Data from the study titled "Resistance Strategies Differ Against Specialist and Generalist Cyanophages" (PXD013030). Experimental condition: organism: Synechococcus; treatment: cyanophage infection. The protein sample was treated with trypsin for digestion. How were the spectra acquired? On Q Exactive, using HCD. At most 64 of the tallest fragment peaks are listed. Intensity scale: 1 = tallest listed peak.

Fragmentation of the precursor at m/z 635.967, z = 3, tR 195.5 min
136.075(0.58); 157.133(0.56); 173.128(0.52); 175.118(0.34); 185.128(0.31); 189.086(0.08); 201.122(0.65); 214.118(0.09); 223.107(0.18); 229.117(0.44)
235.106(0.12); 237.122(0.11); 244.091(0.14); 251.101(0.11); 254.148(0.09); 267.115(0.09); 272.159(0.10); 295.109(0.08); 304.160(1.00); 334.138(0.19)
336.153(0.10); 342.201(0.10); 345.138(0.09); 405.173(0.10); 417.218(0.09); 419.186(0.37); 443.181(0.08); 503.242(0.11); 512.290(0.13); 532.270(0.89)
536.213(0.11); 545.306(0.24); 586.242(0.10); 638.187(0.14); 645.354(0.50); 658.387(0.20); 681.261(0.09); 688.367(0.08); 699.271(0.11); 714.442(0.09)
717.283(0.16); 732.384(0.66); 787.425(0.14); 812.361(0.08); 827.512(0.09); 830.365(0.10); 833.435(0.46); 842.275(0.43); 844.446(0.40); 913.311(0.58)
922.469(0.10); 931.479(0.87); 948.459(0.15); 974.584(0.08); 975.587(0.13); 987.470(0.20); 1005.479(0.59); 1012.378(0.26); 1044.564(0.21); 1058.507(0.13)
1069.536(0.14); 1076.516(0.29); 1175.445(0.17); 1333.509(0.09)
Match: YSTYAMLAGDTSILDER 99%
PTMs: none; Elemental formula: C82H128N20O30S; Calculated mass: 1904.8826 Da; Share of listed intensity explained: 62%; Measured neutral mass: 1904.879 Da
Peak identities:
136.075,imm Y
157.133,internal LA-CO
173.128,internal SI-CO
175.118,y1+
185.128,internal LA
189.086,internal ST
201.122,internal SI
223.107,a2+
235.106,internal YA
244.091,internal AGD
251.101,b2+
304.160,y2+
334.138,b3-H2O+
336.153,internal TYA
345.138,internal AGDT
417.218,y7++
419.186,y3+
503.242,y9++
532.270,y4+
586.242,b5+
645.354,y5+
699.271,b6-H2O+
717.283,b6+
732.384,y6+
812.361,b7-H2O+
830.365,b7+
833.435,y7+
948.459,y8+
987.470,y9-H2O+
1005.479,y9+
1058.507,y10-H2O+
1076.516,y10+
Probably mixed in: DLLSGEIGALER [z=2] - b2+ 229.117, b3+ 342.201, y6+ 658.387, y7+ 787.425, y8+ 844.446, y9+ 931.479, y10+ 1044.564